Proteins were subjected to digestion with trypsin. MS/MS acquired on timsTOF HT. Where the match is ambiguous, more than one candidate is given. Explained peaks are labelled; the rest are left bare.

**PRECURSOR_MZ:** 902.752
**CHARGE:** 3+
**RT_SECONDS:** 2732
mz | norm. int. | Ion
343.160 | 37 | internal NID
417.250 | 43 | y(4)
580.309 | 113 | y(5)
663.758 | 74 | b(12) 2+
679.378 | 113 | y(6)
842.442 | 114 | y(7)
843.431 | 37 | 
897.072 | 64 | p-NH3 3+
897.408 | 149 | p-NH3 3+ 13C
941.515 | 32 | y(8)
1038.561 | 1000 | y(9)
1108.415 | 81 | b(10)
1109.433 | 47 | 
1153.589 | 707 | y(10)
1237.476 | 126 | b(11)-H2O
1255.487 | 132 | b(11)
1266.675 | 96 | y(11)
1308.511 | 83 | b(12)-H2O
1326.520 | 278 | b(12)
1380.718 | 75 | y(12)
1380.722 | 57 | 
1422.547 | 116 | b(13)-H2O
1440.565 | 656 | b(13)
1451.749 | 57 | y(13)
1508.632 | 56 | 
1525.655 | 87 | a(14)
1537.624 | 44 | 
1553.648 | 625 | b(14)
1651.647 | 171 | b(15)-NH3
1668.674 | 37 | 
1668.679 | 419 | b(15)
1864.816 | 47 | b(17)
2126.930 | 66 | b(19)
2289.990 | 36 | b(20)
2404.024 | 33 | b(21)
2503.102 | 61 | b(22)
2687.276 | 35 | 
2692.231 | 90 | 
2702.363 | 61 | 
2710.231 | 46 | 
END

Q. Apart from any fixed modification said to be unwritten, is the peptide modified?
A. No, nothing to report.

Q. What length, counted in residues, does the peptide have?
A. Its length is 24 residues.

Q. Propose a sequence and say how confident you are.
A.
- SYNEHSSSDTFANIDPVYVYNVGK: 99%

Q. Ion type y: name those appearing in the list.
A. y4, y5, y6, y7, y8, y9, y10, y11, y12 and y13.

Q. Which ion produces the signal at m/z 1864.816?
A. The peak at m/z 1864.816 is the ion b(17), which here means the first 17 residues (SYNEHSSSDTFANIDPV), charge 1+.